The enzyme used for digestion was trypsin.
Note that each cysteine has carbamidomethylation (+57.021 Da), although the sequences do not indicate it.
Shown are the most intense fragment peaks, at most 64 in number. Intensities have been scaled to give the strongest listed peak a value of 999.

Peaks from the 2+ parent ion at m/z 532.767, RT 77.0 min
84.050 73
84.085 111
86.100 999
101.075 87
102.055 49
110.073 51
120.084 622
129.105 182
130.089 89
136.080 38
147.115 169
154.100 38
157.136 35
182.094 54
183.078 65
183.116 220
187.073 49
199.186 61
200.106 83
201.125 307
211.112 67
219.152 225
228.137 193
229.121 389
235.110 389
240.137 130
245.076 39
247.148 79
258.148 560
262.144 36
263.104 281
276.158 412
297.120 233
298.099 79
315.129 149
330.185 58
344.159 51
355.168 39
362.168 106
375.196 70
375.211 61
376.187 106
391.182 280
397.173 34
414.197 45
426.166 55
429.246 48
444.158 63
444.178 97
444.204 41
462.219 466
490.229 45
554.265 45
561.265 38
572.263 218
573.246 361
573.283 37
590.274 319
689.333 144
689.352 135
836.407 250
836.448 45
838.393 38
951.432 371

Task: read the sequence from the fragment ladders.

Precursor record: m/z 532.767 | charge 2+ | neutral mass 1063.519 Da.

The y ions, taken from the C-terminus, build up from water plus a proton (19.018):
y1 147.115: +128.097 = K
y2 276.158: +129.043 = E
y3 391.182: +115.024 = D
y4 462.219: +71.037 = A
y5 590.274: +128.055 = Q
y6 689.352: +99.078 = V
y7 836.407: +147.055 = F
y8 951.432: +115.025 = D
Going from the last y ion to the whole peptide (MH+): 113.09 = L/I

b series, read from the N-terminus, starting from a proton (1.007):
b2 229.121: +228.114 = a mass that would fit D + L/I, or E + V
b3 376.187: +147.066 = F

The peptide IDFVQADEK is the match, with a theoretical mass of 1063.519 Da. These steps cannot tell L from I.

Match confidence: 99%
Annotation:
258.148 → y(2)-H2O
462.219 → y(4)
276.158 → y(2)
229.121 → b(2)
235.110 → DF-CO internal
951.432 → y(8)
573.246 → y(5)-NH3
590.274 → y(5)
201.125 → a(2)
263.104 → DF internal
391.182 → y(3)
836.407 → y(7)
219.152 → FV-CO internal
572.263 → y(5)-H2O
228.137 → VQ internal
129.105 → y(1)-H2O
147.115 → y(1)
315.129 → QAD internal
689.352 → y(6)
376.187 → b(3)
362.168 → DFV internal
444.178 → QADE internal
130.089 → y(1)-NH3
200.106 → QA internal
247.148 → FV internal
211.112 → b(2)-H2O
102.055 → immonium E
187.073 → AD internal
414.197 → VQAD internal
490.229 → DFVQ internal
444.204 → y(4)-H2O
245.076 → DE internal